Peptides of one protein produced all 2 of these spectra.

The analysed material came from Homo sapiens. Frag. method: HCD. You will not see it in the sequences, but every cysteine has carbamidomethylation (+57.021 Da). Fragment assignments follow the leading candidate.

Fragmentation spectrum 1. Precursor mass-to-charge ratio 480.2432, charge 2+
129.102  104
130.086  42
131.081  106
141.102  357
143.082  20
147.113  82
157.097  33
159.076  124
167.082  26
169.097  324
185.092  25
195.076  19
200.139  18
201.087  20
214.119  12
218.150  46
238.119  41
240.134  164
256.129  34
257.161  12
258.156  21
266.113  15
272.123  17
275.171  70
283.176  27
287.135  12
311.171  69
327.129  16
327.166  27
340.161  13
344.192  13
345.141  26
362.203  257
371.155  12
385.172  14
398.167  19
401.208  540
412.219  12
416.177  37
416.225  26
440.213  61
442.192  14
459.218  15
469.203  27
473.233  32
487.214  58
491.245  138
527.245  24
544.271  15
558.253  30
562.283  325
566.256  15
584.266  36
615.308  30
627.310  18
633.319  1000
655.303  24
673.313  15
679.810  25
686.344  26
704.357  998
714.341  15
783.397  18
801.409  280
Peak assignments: 147.11 = y1+; 218.15 = y2+; 275.17 = y3+; 362.20 = y4+; 491.25 = y5+; 562.28 = y6+; 633.32 = y7+; 704.36 = y8+; 801.41 = y9+; 401.21 = y9++; 159.08 = b2+; 256.13 = b3+; 327.17 = b4+; 129.10 = y1-H2O+; 130.09 = y1-NH3+; 200.14 = y2-H2O+; 257.16 = y3-H2O+; 344.19 = y4-H2O+; 473.23 = y5-H2O+; 544.27 = y6-H2O+; 615.31 = y7-H2O+; 686.34 = y8-H2O+; 783.40 = y9-H2O+; 238.12 = b3-H2O+; 131.08 = a2+; 141.10 = int PA-CO; 143.08 = int AA; 157.10 = int SP-CO; 167.08 = int SP-H2O; 169.10 = int PA; 185.09 = int SP; 201.09 = int AE; 214.12 = int AAA; 240.13 = int PAA; 272.12 = int AAE; 311.17 = int PAAA; 345.14 = int AESG; 440.21 = int PAAAE; 527.25 = int PAAAES
Plausible peptides:
1. ASPAAAESGAK	near certain

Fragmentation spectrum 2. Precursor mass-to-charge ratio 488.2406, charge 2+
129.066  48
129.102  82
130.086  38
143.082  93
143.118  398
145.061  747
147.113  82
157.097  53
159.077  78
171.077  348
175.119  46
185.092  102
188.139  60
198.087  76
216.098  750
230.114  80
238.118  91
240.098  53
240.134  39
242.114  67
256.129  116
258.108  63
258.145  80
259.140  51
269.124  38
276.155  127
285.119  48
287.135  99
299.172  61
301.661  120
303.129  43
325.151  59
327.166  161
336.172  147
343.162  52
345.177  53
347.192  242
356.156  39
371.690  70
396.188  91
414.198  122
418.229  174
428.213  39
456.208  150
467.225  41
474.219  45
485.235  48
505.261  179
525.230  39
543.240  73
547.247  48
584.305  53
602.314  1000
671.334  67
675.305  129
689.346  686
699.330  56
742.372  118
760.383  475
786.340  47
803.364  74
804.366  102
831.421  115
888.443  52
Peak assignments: 147.11 = y1+; 276.16 = y2+; 347.19 = y3+; 418.23 = y4+; 505.26 = y5+; 602.31 = y6+; 301.66 = y6++; 689.35 = y7+; 345.18 = y7++; 760.38 = y8+; 831.42 = y9+; 888.44 = y10+; 145.06 = b2+; 216.10 = b3+; 287.14 = b4+; 129.10 = y1-H2O+; 130.09 = y1-NH3+; 258.15 = y2-H2O+; 584.31 = y6-H2O+; 671.33 = y7-H2O+; 336.17 = y7-H2O++; 742.37 = y8-H2O+; 371.69 = y8-H2O++; 198.09 = b3-H2O+; 269.12 = b4-H2O+; 356.16 = b5-H2O+; 259.14 = a4+; 129.07 = int GA; 143.08 = int AA; 157.10 = int SP-CO; 159.08 = int AS; 185.09 = int SP; 230.11 = int AAS; 238.12 = int ASP-H2O; 256.13 = int ASP; 327.17 = int AASP; 343.16 = int ASPS; 456.21 = int PSAAE
Plausible peptides:
1. SGAASPSAAEK	near certain

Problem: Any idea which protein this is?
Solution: Myristoylated alanine-rich C-kinase substrate (MARCKS, P29966).

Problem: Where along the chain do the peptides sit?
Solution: ASPAAAESGAK (45-55), SGAASPSAAEK (77-87).

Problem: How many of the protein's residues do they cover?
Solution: Covered residues: 22/332 (7%).